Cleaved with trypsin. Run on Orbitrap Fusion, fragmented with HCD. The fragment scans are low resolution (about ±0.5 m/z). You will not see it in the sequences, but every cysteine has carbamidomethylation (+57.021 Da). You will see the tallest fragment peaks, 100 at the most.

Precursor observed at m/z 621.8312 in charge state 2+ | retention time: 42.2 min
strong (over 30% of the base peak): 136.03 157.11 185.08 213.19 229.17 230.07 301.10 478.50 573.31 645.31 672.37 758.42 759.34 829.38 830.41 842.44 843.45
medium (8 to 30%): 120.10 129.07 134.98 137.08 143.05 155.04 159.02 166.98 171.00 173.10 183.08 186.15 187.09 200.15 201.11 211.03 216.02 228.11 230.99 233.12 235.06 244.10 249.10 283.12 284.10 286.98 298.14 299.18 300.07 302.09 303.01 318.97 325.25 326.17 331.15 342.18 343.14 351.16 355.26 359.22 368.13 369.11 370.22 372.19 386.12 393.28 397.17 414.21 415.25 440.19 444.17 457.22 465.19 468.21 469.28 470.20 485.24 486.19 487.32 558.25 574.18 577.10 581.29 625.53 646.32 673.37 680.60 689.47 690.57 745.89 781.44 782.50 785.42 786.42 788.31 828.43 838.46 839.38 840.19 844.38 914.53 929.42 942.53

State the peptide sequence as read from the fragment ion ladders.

At charge 2+, a precursor m/z of 621.8312 gives a neutral mass of 1241.648 Da.

y-ion series, C-terminus onward, starting at 19.018 (water plus a proton):
y ion 155.04: +136.02 = a stretch that the mass alone does not identify
y ion 359.22: +204.18 = perhaps F + G, or G + M(+15.99) (order unknown)
y ion 487.32: +128.10 = K/Q
y ion 558.25: +70.93 = A
y ion 645.31: +87.06 = S
y ion 758.42: +113.11 = L/I
y ion 829.38: +70.96 = A
y ion 942.53: +113.15 = L/I
From: last y ion; to: whole peptide (MH+); difference: 300.13 = perhaps H + Y, or N + W (order unknown)

b ladder from the N-terminus, baseline proton = 1.007:
b ion 187.09: +186.08 = perhaps W, or A + D, or E + G, or S + V (order unknown)
b ion 301.10: +114.01 = N
b ion 414.21: +113.11 = L/I
b ion 485.24: +71.03 = A

What the steps support is [186.08 Da]NLALSA(K/Q)[204.18 Da][136.02 Da]; they leave the rest open. Leu and Ile weigh the same, so both are written L.

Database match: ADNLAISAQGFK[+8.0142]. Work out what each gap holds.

186.08 Da is AD, whose residues add up to 186.064.
204.18 Da is GF, whose residues add up to 204.090.
136.02 Da is K[+8.0142], whose residues add up to 136.109.
Total: 1241.650 Da calculated, 1241.648 Da from the precursor.

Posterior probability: 99%
Peak identities:
mz,ion
120.10,immonium F
155.04,y1
159.02,a2
187.09,b2
283.12,b3-H2O
284.10,b3-NH3
301.10,b3
342.18,y3-NH3
359.22,y3
397.17,b4-NH3
414.21,b4
415.25,b4 13C
457.22,a5
468.21,b5-NH3
485.24,b5
486.19,b5 13C
487.32,y4
558.25,y5
581.29,b6-NH3
645.31,y6
646.32,y6 13C
758.42,y7
759.34,y7 13C
829.38,y8
830.41,y8 13C
942.53,y9